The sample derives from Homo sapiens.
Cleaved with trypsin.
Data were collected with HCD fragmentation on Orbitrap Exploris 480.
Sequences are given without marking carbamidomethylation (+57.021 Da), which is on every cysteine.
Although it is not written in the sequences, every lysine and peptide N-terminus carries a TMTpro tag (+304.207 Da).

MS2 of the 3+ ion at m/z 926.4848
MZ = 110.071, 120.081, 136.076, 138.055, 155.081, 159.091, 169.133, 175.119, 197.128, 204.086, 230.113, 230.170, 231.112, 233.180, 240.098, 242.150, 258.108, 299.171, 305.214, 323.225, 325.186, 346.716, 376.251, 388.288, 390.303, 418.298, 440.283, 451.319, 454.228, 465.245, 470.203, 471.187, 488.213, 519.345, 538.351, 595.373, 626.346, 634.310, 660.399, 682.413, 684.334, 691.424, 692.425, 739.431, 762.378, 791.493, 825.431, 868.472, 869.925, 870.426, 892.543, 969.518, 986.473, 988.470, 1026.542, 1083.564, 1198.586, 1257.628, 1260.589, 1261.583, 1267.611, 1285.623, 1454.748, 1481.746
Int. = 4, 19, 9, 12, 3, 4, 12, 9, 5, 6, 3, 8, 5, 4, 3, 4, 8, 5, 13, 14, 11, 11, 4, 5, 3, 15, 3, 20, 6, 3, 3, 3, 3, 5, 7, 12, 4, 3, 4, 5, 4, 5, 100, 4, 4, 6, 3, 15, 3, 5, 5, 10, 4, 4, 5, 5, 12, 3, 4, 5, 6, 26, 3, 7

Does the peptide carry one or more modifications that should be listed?
Yes, specifically deamidation on N9.

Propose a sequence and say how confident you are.
ITYGETGGN(deam)SPVQEFTVPGSK - secure

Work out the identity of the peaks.
120.081 = imm(F); 136.076 = imm(Y); 155.081 = internal-PG; 169.133 = internal-PV-CO; 197.128 = internal-PV; 230.113 = internal-QE-CO; 240.098 = internal-QE-H2O; 258.108 = internal-QE; 305.214 = cleaved tag; 325.186 = internal-PVQ; 346.716 = y4 2+; 390.303 = a1; 418.298 = b1; 451.319 = y1; 454.228 = internal-PVQE; 519.345 = b2; 538.351 = y2; 595.373 = y3; 682.413 = b3; 692.425 = y4; 739.431 = b4; 791.493 = y5; 868.472 = b5; 892.543 = y6; 969.518 = b6; 1026.542 = b7; 1083.564 = b8; 1198.586 = b9; 1257.628 = a10; 1267.611 = b10-H2O; 1285.623 = b10; 1481.746 = b12

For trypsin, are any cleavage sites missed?
There are none.

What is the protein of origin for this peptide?
Fibronectin (FN1, P02751), residues 1571 to 1591.

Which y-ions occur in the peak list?
y1, y2, y3, y4, y5 and y6.